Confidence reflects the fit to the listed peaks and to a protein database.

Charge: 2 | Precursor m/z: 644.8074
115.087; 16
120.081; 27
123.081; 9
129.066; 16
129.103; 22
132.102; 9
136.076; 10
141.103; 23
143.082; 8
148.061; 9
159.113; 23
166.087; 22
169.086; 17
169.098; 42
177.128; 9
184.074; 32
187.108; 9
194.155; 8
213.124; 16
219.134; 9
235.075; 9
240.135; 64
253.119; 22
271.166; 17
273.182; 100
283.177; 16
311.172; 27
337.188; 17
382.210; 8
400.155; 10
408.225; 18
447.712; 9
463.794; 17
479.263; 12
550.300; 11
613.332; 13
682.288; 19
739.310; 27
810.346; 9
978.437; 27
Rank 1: AAPAPAAGPGQM[Oxidation]SF
Certainty: 99%
Mass error: +6.6 ppm
Matched intensity: 56%
Source protein: ATP synthase F(1) complex subunit delta, mitochondrial (Atp5f1d, Q9D3D9)
Location: 27-40
Observed mass: 1287.600 Da
Fragment ions:
ion	m/z
b3	240.14
int. AP	169.10
y10	978.44
b4	311.17
y7	739.31
imm(F)	120.08
int. AP-CO	141.10
y2	253.12
y1	166.09
y6	682.29
b5	408.23
int. APAP	337.19
int. AG	129.07
a4	283.18
a2	115.09
b6	479.26
b7	550.30
y3	400.16
y8	810.35
int. M[Oxidation]S	235.08
b2	143.08

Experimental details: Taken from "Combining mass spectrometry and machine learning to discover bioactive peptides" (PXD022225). Organism(s): Mus musculus. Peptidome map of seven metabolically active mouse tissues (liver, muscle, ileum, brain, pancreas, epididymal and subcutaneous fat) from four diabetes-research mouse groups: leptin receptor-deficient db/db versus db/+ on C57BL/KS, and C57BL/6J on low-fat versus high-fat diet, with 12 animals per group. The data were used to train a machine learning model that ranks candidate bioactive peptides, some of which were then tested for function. Sample conditions: material: brain; strain: C57BL/KS; genotype: Lepr db/+; health: lean control; time: age 15 weeks. The analysis was done without digesting the sample with a protease. The fragments were produced by HCD.